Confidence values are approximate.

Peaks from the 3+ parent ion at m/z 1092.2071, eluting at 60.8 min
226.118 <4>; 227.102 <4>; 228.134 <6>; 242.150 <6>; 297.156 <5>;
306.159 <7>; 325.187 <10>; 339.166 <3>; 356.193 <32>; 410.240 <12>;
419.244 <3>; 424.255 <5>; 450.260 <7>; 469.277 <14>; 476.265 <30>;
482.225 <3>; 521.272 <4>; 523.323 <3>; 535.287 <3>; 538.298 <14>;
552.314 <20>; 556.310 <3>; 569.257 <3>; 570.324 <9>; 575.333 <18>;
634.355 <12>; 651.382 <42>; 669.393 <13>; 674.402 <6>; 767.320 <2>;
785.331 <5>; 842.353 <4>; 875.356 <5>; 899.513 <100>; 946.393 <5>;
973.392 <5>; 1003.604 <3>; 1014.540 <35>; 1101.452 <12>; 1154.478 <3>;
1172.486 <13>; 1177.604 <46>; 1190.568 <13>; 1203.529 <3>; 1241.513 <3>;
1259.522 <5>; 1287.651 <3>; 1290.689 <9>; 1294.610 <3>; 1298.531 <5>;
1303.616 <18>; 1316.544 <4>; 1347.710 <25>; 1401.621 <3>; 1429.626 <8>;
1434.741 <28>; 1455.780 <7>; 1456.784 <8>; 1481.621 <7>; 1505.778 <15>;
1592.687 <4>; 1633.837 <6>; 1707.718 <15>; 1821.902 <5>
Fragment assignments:
  306.159 y2+ +MR
  419.244 y3+ +L
  476.265 y4+ +G
  575.333 y5+ +V
  674.402 y6+ +V
  899.513 y8+ +PQ
  450.260 y8++
  1014.540 y9+ +D
  1177.604 y10+ +Y
  1290.689 y11+ +L
  1347.710 y12+ +G
  1434.741 y13+ +S
  1505.778 y14+ +A
  1633.837 y15+ +Q
  1821.902 y17+ +GM
  1190.568 y23++
  1303.616 y25++ +PE
  228.134 b2+ +NL
  356.193 b3+ +Q
  469.277 b4+ +I
  570.324 b5+ +T
  669.393 b6+ +V
  1294.610 y25-H2O++
  339.166 b3-NH3+
  552.314 b5-H2O+
  651.382 b6-H2O+
  226.118 internal-PQ
  227.102 internal-PE
  242.150 internal-LQ
  325.187 internal-PQV
  424.255 internal-PQVV
  482.225 internal-PEPSA
  569.257 internal-PEPSAS
Match: NLQITVPEPSASSEGMQASGLYDPQVVGLMR - very strong
Modifications: none; Precursor error: -0.5 ppm; Intensity explained: 74%; Bonds covered: 20 of 30; Protein: Long-chain-fatty-acid CoA ligase (slr1609, P73004); Residues: 607-637; Taxon: Synechocystis sp.

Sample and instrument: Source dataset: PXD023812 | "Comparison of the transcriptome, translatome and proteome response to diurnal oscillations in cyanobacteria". The material is from Synechocystis sp. PCC 6803 substr. GT-I. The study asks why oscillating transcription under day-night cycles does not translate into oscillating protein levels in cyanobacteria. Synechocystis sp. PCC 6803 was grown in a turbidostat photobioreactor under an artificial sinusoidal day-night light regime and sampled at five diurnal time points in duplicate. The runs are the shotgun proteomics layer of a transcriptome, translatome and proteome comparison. Protein digestion was performed with trypsin. Acquired on Q Exactive HF with HCD.